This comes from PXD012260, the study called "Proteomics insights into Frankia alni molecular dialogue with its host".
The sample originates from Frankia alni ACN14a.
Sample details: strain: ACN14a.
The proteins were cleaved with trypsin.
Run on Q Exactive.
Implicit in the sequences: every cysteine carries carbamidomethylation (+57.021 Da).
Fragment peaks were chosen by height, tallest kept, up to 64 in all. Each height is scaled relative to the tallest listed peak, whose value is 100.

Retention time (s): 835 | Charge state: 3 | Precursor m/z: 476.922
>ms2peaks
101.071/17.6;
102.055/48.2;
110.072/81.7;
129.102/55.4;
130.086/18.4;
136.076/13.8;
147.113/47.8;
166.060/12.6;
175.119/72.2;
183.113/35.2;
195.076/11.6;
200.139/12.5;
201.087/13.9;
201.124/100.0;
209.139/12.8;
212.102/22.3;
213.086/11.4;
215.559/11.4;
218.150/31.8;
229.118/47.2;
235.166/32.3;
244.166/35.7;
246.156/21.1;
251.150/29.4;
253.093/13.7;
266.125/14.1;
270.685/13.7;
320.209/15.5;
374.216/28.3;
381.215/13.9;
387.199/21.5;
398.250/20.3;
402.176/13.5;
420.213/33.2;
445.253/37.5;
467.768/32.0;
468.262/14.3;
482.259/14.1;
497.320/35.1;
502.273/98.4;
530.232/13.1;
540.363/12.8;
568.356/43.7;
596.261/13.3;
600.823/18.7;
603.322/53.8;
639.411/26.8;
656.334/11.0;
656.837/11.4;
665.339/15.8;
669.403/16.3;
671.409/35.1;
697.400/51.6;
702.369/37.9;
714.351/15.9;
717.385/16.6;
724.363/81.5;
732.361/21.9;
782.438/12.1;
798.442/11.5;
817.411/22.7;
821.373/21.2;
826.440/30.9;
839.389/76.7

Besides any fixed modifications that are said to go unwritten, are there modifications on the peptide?
No modification to report.

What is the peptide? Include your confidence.
LRQVAEETGAQAR (firm, 99%)

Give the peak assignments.
- imm Q, 101.07
- imm E, 102.06
- y(1), 175.12
- y(2), 246.16
- y(3), 374.22
- b(3), 398.25
- y(4), 445.25
- b(4), 497.32
- y(5), 502.27
- a(5), 540.36
- b(5), 568.36
- y(6), 603.32
- a(6), 669.40
- b(6), 697.40
- y(7)-H2O, 714.35
- y(7), 732.36
- a(7), 798.44
- b(7), 826.44
Likely co-fragmented peptide: LDGGQTYAK (2+, m/z 476.74): y(1) 147.11, y(2) 218.15, b(2) 229.12, y(3) 381.22, y(4) 482.26, y(7) 724.36, y(8) 839.39